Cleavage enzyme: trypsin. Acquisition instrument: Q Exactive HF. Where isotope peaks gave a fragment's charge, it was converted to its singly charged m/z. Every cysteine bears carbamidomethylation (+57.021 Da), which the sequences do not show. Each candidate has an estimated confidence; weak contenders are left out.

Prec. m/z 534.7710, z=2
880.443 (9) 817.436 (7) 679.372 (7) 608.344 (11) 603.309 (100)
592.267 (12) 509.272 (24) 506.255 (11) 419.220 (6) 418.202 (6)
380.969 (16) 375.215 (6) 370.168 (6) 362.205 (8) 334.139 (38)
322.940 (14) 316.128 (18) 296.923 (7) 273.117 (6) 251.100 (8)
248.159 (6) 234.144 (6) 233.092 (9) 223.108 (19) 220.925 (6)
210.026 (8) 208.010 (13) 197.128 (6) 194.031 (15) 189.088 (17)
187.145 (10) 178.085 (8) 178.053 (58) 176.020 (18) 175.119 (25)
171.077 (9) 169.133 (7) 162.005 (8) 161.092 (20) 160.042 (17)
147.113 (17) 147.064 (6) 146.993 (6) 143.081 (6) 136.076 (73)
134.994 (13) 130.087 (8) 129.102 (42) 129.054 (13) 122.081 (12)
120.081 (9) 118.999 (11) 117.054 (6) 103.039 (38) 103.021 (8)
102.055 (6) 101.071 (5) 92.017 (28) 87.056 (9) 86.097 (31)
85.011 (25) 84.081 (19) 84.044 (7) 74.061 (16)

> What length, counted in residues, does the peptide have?
10 amino acid residues.

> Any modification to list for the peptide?
No modifications to list.

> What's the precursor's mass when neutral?
Neutral mass = 2 × (m/z − 1.00728) = 1067.527 Da.

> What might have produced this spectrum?
1. TSSNAVFNTK (firm)

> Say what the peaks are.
{"147.11": "y1 +K", "248.16": "y2 +T", "362.21": "y3 +N", "509.27": "y4 +F", "608.34": "y5 +V", "679.37": "y6 +A", "880.44": "y8 +SN", "189.09": "b2 +TS", "129.10": "y1-H2O", "130.09": "y1-NH3", "171.08": "b2-H2O", "74.06": "a1", "161.09": "a2", "84.08": "imm(K-NH3)", "87.06": "imm(N)", "120.08": "imm(F)"}